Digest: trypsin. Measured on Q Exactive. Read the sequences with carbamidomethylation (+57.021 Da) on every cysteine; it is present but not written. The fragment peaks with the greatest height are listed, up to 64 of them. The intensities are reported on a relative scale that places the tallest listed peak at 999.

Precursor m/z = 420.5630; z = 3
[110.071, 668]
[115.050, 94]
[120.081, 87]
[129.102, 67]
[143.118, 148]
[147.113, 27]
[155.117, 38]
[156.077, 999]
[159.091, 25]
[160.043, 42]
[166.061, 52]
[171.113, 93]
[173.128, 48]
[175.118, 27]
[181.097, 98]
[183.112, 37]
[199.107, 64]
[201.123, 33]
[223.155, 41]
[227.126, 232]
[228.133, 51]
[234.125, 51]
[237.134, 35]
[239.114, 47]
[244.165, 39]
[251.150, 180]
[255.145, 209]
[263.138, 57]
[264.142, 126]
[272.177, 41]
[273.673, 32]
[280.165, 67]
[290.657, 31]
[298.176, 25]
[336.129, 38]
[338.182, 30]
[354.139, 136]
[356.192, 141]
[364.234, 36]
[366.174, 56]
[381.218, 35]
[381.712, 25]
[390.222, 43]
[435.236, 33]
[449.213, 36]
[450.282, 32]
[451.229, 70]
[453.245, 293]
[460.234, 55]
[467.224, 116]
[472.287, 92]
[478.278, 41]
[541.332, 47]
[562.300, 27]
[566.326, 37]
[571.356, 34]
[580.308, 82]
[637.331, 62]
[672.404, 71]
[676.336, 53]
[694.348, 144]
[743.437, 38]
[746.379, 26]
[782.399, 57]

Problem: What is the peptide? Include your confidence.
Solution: GGLLHTDLPTVH [99%]

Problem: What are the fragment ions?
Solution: 156.077 (y1), 110.071 (immonium H), 453.245 (y4), 227.126 (y4^2), 255.145 (y2), 251.150 (internal LH), 143.118 (internal GL-CO), 694.348 (b7), 356.192 (y3), 354.139 (internal HTD), 467.224 (internal LHTD), 181.097 (internal PT-H2O), 115.050 (b2), 171.113 (internal GL), 451.229 (y8-H2O^2), 280.165 (internal PTV-H2O), 199.107 (internal PT), 782.399 (y7), 460.234 (y8^2), 676.336 (b7-H2O), 228.133 (b3), 173.128 (internal TV-CO), 239.114 (internal HT), 223.155 (internal LH-CO), 478.278 (b5), 336.129 (internal HTD-H2O), 566.326 (y5), 183.112 (internal TV-H2O), 364.234 (internal LLH), 237.134 (y2-H2O), 201.123 (internal TV), 435.236 (y4-H2O), 450.282 (a5), 338.182 (y3-H2O), 298.176 (internal PTV)

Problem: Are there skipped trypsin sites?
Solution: No.

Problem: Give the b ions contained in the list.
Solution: b2, b3, b5 and b7.